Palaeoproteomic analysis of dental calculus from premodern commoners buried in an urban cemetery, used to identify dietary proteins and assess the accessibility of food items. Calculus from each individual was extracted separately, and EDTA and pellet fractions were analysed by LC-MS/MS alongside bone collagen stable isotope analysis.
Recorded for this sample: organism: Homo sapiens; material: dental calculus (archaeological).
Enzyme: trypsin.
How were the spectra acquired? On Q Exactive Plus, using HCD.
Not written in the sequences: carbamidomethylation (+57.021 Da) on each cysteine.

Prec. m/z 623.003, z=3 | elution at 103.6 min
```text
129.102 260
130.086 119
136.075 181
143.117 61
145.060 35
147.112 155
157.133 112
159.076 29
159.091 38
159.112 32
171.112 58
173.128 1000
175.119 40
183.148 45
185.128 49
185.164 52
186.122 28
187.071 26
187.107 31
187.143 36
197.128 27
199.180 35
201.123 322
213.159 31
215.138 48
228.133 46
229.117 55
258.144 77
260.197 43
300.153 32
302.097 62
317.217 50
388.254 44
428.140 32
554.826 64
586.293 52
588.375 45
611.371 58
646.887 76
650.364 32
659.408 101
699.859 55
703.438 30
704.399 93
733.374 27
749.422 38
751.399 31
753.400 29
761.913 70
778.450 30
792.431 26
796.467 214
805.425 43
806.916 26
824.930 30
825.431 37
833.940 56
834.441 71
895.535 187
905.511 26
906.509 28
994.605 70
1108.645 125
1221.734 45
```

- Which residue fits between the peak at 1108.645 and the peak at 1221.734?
  The step is 113.089; leucine or isoleucine (L/I) has residue mass 113.084 and matches it.

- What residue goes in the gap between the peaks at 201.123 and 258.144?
  That is a gap of 57.021, so it matches glycine (G) (residue mass 57.021).

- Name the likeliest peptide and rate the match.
  1) SLGSDN[+0.9840]AINVVHATVAGLK (0.98)

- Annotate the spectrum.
  173.128 (a2), 201.123 (b2), 129.102 (y1-18), 796.467 (y8), 895.535 (y9), 147.112 (y1), 1108.645 (y11), 130.086 (y1-17), 157.133 (internal-AI-28), 659.408 (y7), 704.399 (y14(2+)), 258.144 (b3), 646.887 (y13(2+)), 834.441 (y17(2+) M+1), 761.913 (y15(2+)), 994.605 (y10), 554.826 (y11(2+)), 302.097 (internal-DN[+0.9840]A), 143.117 (internal-LG-28), 611.371 (y12(2+)), 171.112 (internal-LG), 833.940 (y17(2+)), 317.217 (y3), 185.128 (internal-AI), 228.133 (internal-IN), 1221.734 (y12), 588.375 (y6), 388.254 (y4), 805.425 (y16(2+)), 260.197 (y2), 825.431 (y17-17(2+)), 145.060 (internal-GS), 159.112 (y3(2+)), 300.153 (internal-N[+0.9840]AI), 824.930 (y17-18(2+)), 778.450 (y8-18), 159.076 (internal-N[+0.9840]A-28), 753.400 (y15-17(2+)), 187.071 (internal-N[+0.9840]A)

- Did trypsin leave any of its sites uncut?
  It has none.

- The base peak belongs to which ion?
  It is a2 at m/z 173.128: the first 2 residues (SL), charge 1+, minus CO.

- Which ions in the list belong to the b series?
  b2 and b3.

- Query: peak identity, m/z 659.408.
  The signal at m/z 659.408 corresponds to y7, namely the last 7 residues (ATVAGLK), charge 1+.